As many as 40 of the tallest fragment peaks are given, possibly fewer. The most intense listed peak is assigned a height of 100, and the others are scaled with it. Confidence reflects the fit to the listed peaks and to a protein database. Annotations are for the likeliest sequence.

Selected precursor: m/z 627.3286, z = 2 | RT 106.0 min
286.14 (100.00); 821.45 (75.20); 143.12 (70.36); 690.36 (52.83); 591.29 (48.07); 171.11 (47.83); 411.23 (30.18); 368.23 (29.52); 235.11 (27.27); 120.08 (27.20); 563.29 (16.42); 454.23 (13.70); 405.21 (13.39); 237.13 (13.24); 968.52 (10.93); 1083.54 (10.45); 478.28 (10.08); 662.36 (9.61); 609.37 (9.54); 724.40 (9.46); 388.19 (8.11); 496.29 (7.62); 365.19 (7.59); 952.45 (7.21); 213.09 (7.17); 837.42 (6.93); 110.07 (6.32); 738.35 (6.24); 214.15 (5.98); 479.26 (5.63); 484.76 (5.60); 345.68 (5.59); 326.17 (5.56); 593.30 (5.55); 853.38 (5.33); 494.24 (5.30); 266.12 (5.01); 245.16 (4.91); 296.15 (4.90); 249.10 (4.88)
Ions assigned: 368.23 (y3 +HVI), 496.29 (y4 +Q), 609.37 (y5 +I), 724.40 (y6 +D), 821.45 (y7 +P), 411.23 (y7^2), 968.52 (y8 +F), 484.76 (y8^2), 1083.54 (y9 +D), 171.11 (b2 +GL), 286.14 (b3 +D), 478.28 (y4-H2O), 479.26 (y4-NH3), 143.12 (a2), 213.09 (PD internal), 237.13 (HV internal), 266.12 (QH internal), 326.17 (PDI internal), 365.19 (QHV internal), 454.23 (PDIQ internal), 494.24 (DIQH internal), 591.29 (PDIQH internal), 690.36 (PDIQHV internal), 110.07 (imm H), 120.08 (imm F)
Leading candidate: GLDFPDIQHVI
Conf.: 0.99
Precursor mass error: -2.0 ppm | Intensity explained: 82% | Bonds covered: 7 of 10 | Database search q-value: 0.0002 | Measured neutral mass: 1252.643 Da | Termini: one end was not made by the enzyme

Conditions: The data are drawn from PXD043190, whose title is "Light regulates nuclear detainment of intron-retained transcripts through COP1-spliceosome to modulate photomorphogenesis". Sample: Arabidopsis thaliana. Experimental condition: genotype: DCS2 overexpression (YFP tag); treatment: immunoprecipitation bait DCS2 (YFP tag). The proteins underwent trypsin digestion. Acquisition details: instrument Orbitrap Fusion, fragmentation HCD.